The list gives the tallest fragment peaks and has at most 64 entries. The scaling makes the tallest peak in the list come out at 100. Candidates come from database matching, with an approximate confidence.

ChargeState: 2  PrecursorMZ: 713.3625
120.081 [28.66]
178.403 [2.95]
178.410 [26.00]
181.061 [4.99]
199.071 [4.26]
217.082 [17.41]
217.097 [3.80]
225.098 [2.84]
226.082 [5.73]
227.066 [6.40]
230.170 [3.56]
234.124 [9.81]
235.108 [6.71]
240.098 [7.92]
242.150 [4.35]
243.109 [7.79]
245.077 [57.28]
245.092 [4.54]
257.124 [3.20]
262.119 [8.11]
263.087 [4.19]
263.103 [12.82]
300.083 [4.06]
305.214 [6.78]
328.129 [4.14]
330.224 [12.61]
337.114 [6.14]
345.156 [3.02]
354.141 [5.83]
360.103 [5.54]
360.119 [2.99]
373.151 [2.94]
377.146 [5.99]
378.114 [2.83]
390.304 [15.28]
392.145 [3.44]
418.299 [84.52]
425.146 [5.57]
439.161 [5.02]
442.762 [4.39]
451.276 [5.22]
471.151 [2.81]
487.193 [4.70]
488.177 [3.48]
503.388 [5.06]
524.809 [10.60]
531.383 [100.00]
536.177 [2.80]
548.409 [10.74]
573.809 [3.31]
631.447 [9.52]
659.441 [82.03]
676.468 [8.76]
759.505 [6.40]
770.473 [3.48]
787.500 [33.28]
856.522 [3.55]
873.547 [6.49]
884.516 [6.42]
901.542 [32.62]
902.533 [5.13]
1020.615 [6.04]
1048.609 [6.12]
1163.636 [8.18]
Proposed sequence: (tmtpro)-LLQQNFDED (prob. 0.99)
Mods: a TMTpro tag on the N-terminus; Elemental formula: C56[13C]7H97N13[15N]2O22; Matched intensity: 73%; Backbone bonds with an ion: 7 of 8; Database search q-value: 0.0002; From protein: UV excision repair protein RAD23 homolog B (RAD23B, P54727); Protein's organism: Homo sapiens; Order taken from the database: E8-D9
Assigned peaks:
120.081 [28.66] "F immonium"
178.403 [2.95] "n/a"
178.410 [26.00] "n/a"
181.061 [4.99] "n/a"
199.071 [4.26] "n/a"
217.082 [17.41] "n/a"
217.097 [3.80] "n/a"
225.098 [2.84] "n/a"
226.082 [5.73] "n/a"
227.066 [6.40] "n/a"
230.170 [3.56] "n/a"
234.124 [9.81] "int(NF-CO)"
235.108 [6.71] "int(FD-CO)"
240.098 [7.92] "n/a"
242.150 [4.35] "int(LQ)"
243.109 [7.79] "int(QN)"
245.077 [57.28] "y2-H2O"
245.092 [4.54] "n/a"
257.124 [3.20] "int(QQ)"
262.119 [8.11] "int(NF)"
263.087 [4.19] "y2"
263.103 [12.82] "int(FD)"
300.083 [4.06] "n/a"
305.214 [6.78] "whole tag"
328.129 [4.14] "n/a"
330.224 [12.61] "n/a"
337.114 [6.14] "n/a"
345.156 [3.02] "n/a"
354.141 [5.83] "n/a"
360.103 [5.54] "y3-H2O"
360.119 [2.99] "n/a"
373.151 [2.94] "n/a"
377.146 [5.99] "int(NFD)"
378.114 [2.83] "y3"
390.304 [15.28] "a1"
392.145 [3.44] "int(FDE)"
418.299 [84.52] "b1"
425.146 [5.57] "n/a"
439.161 [5.02] "n/a"
442.762 [4.39] "n/a"
451.276 [5.22] "n/a"
471.151 [2.81] "n/a"
487.193 [4.70] "n/a"
488.177 [3.48] "n/a"
503.388 [5.06] "a2"
524.809 [10.60] "n/a"
531.383 [100.00] "b2"
536.177 [2.80] "n/a"
548.409 [10.74] "n/a"
573.809 [3.31] "n/a"
631.447 [9.52] "a3"
659.441 [82.03] "b3"
676.468 [8.76] "n/a"
759.505 [6.40] "a4"
770.473 [3.48] "b4-NH3"
787.500 [33.28] "b4"
856.522 [3.55] "n/a"
873.547 [6.49] "a5"
884.516 [6.42] "b5-NH3"
901.542 [32.62] "b5"
902.533 [5.13] "n/a"
1020.615 [6.04] "a6"
1048.609 [6.12] "b6"
1163.636 [8.18] "b7"

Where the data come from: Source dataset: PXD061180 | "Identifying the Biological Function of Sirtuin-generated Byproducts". Species of origin: Homo sapiens. Conditions of this sample: strain: HCT116; material: cell lysate; extract: soluble fraction after 48-58 °C heat gradient; multiplexed treatments: water control, O-acetyl-ADP-ribose, ADP-ribose, nicotinamide, NAD, AMP (1 mM each). The protease used was trypsin. Instrument and fragmentation method: Orbitrap Fusion Lumos, HCD.